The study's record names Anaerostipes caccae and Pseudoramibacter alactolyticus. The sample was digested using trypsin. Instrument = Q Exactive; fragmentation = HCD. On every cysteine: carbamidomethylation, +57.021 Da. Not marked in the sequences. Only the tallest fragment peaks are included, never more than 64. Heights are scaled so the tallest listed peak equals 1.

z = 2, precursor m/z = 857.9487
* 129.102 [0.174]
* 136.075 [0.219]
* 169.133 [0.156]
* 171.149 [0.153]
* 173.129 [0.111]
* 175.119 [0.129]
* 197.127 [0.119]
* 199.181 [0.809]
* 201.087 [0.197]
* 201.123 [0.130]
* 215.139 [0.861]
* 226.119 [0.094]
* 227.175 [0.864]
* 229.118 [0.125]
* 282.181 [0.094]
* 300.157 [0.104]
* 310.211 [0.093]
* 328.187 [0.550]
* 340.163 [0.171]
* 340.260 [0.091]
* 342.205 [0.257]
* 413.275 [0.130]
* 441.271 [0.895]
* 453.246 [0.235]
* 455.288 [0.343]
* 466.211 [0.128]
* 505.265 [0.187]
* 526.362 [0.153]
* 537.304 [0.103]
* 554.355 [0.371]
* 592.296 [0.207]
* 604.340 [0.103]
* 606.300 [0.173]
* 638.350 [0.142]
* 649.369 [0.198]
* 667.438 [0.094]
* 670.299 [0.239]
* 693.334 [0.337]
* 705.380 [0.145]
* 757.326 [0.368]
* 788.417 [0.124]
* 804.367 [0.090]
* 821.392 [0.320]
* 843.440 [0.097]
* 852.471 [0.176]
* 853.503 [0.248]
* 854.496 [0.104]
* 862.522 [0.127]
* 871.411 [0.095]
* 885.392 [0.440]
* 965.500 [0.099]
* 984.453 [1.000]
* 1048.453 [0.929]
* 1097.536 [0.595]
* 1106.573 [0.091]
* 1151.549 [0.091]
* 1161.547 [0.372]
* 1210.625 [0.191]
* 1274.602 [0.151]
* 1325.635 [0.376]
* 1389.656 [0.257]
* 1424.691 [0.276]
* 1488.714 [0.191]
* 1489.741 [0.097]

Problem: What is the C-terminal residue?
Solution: R, arginine.

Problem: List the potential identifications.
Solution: LIVDLIYQSGFSGM(ox)R
Match confidence: confident, 99%

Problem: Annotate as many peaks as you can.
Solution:
ion	m/z
imm(Y)	136.075
y1	175.119
a2	199.181
b2	227.175
internal IVD	328.187
internal DLI	342.205
a4	413.275
b4	441.271
y4	466.211
internal DLIY	505.265
a5	526.362
b5	554.355
y6-CH4SO	606.300
b6	667.438
y6	670.299
y7-CH4SO	693.334
y7	757.326
y8-CH4SO	821.392
y8	885.392
y9-CH4SO	984.453
y9	1048.453
y10-CH4SO	1097.536
y10	1161.547
y11-CH4SO	1210.625
y12	1389.656
y13	1488.714

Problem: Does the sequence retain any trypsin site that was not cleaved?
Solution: No, none.

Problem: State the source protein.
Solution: Ketol-acid reductoisomerase (NADP(+)) (ilvC, B0MCX7, Anaerostipes caccae), residues 239 to 253.

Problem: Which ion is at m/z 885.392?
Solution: m/z 885.392 is identified as y8, representing the last 8 residues (QSGFSGMR), charge 1+.